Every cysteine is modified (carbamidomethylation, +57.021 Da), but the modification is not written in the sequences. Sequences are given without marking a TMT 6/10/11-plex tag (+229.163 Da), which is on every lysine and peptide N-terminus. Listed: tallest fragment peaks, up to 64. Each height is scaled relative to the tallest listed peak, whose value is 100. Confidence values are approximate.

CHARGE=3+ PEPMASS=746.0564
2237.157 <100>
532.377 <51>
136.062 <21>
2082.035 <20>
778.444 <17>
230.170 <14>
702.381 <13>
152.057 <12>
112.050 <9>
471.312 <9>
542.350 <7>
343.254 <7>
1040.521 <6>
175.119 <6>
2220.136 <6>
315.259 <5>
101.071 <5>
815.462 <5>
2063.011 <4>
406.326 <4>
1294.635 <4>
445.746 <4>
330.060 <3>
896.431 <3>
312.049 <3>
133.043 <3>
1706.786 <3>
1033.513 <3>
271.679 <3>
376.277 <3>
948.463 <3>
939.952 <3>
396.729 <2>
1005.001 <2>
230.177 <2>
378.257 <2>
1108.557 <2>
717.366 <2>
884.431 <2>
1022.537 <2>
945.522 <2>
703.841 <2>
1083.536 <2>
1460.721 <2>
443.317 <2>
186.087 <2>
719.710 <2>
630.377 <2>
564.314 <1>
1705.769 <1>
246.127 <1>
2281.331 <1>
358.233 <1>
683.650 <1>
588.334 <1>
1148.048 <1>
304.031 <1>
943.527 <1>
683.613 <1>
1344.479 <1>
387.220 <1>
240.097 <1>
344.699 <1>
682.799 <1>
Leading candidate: LQACLQGQSGADMDKR - 0.99
Chemical formula: C86[13C]8H160N26[15N]2O30S2 | Calculated monoisotopic mass: 2235.1506 Da | Precursor error: -1.4 ppm | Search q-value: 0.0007 | Residues whose order the peaks leave open: G7-Q8, S9-D12, M13-D14
Interpreted peaks:
2237.157 <100> <none>
532.377 <51> <y2>
136.062 <21> <none>
2082.035 <20> <none>
778.444 <17> <y4>
230.170 <14> <cleaved tag>
702.381 <13> <b4>
152.057 <12> <none>
112.050 <9> <none>
471.312 <9> <b2>
542.350 <7> <b3>
343.254 <7> <b1>
1040.521 <6> <none>
175.119 <6> <y1>
2220.136 <6> <none>
315.259 <5> <a1>
101.071 <5> <Q immonium>
815.462 <5> <b5>
2063.011 <4> <none>
406.326 <4> <none>
1294.635 <4> <none>
445.746 <4> <none>
330.060 <3> <none>
896.431 <3> <none>
312.049 <3> <none>
133.043 <3> <C(cam) immonium>
1706.786 <3> <none>
1033.513 <3> <none>
271.679 <3> <none>
376.277 <3> <none>
948.463 <3> <none>
939.952 <3> <none>
396.729 <2> <none>
1005.001 <2> <none>
230.177 <2> <none>
378.257 <2> <none>
1108.557 <2> <y8>
717.366 <2> <none>
884.431 <2> <none>
1022.537 <2> <none>
945.522 <2> <none>
703.841 <2> <none>
1083.536 <2> <none>
1460.721 <2> <none>
443.317 <2> <a2>
186.087 <2> <none>
719.710 <2> <none>
630.377 <2> <y3-NH3>
564.314 <1> <none>
1705.769 <1> <none>
246.127 <1> <none>
2281.331 <1> <none>
358.233 <1> <none>
683.650 <1> <none>
588.334 <1> <none>
1148.048 <1> <none>
304.031 <1> <none>
943.527 <1> <b6>
683.613 <1> <none>
1344.479 <1> <none>
387.220 <1> <none>
240.097 <1> <none>
344.699 <1> <none>
682.799 <1> <none>

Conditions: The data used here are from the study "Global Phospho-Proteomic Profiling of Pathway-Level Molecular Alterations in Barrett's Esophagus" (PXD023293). organism=Homo sapiens. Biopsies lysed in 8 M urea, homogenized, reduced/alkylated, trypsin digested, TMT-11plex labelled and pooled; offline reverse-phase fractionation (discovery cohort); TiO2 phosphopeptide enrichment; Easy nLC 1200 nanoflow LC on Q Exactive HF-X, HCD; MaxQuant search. Sample details: material: esophageal biopsy; multiplexed: Barrett's esophagus, paired adjacent normal and non-Barrett's control biopsies. The proteins had been digested by trypsin. Mass spectrometer: Q Exactive HF-X. Fragment peaks have been charge-reduced to 1+ wherever their charge could be determined.